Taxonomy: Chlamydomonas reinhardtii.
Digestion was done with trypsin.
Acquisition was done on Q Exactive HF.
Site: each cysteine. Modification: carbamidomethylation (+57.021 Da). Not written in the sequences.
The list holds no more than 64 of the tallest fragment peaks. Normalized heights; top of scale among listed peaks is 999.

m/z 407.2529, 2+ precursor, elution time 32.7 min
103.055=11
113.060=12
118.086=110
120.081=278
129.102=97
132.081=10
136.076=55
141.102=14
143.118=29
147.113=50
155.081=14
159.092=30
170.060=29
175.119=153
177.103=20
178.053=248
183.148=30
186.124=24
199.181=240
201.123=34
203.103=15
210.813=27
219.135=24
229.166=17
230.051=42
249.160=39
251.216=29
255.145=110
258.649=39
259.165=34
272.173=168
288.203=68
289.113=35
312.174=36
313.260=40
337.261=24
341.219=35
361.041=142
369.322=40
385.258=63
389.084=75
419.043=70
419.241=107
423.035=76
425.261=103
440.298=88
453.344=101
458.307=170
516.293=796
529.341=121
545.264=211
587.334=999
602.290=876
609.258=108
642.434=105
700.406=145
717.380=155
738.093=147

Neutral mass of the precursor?
(m/z − 1.00728) × 2 = 812.491 Da.

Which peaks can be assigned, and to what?
175.119 y1 +R, 272.173 y2 +P, 419.241 y3 +F, 516.293 y4 +P, 258.649 y4²⁺, 587.334 y5 +A, 700.406 y6 +L, 255.145 y2-NH3, 199.181 a2, 120.081 imm(F)

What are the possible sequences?
LLAPFPR - near certain

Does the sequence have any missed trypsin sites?
No missed cleavages.